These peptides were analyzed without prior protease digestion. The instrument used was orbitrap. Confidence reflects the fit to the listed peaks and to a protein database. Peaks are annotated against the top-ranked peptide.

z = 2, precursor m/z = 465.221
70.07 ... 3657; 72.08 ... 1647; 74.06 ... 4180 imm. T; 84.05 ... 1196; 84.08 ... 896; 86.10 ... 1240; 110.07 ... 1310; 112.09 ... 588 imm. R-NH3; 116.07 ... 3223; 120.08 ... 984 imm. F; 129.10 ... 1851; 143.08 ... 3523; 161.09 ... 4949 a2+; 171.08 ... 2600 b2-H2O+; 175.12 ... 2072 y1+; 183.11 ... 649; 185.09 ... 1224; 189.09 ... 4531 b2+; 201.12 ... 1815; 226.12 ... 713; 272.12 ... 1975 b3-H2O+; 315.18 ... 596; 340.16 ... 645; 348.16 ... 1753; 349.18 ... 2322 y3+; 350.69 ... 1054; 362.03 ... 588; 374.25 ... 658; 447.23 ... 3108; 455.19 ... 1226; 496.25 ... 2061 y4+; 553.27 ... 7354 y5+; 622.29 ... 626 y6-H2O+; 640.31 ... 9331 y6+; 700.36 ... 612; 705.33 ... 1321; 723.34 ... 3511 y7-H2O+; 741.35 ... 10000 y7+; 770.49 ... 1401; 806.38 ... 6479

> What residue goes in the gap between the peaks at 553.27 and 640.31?
A gap of 87.04 fits serine (S), residue mass 87.03.

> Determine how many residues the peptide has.
9 residues in total.

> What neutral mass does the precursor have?
The value is 928.427 Da, the product of (m/z − 1.00728) and 2.

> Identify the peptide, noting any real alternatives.
STTSGFSSR, confident

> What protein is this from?
Nuclear pore complex protein Nup153 (NUP153, P49790), residues 182 to 190.

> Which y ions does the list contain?
y1, y3, y4, y5, y6 and y7.

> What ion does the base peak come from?
The annotation at m/z 741.35 is y7+, which stands for the last 7 residues (TSGFSSR), charge 1+.

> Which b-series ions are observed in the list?
b2.